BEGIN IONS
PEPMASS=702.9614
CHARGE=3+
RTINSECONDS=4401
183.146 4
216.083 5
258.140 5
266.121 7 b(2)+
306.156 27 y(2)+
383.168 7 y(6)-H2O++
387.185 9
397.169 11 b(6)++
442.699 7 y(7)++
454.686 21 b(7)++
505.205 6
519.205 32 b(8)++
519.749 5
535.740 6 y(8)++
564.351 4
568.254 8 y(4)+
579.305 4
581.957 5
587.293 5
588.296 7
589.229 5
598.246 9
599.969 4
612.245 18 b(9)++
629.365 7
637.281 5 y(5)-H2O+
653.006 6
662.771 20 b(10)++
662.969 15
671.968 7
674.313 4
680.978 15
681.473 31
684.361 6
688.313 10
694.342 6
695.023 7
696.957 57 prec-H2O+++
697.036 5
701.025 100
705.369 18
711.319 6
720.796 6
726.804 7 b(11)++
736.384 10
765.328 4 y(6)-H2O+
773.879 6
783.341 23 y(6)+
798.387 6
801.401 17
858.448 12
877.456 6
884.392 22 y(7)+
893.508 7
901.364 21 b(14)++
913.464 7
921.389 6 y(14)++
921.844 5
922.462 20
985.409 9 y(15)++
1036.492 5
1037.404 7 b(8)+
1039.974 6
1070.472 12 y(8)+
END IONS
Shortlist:
- HQFDHQDEWTQSFDMR (very strong, 99%)
PTMs: none
Chemical formula: C91H123N27O30S
Precursor mass error: -1.2 ppm
Intensity explained: 43%
Backbone bonds with an ion: 10 of 15
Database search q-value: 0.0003
Taxon: Pseudomonas phage
Precursor neutral mass: 2105.862 Da

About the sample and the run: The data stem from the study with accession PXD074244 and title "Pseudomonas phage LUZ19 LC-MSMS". Sampled organism(s): Pseudomonas phage LUZ19. The protein sample was treated with trypsin for digestion. MS instrument: impact II.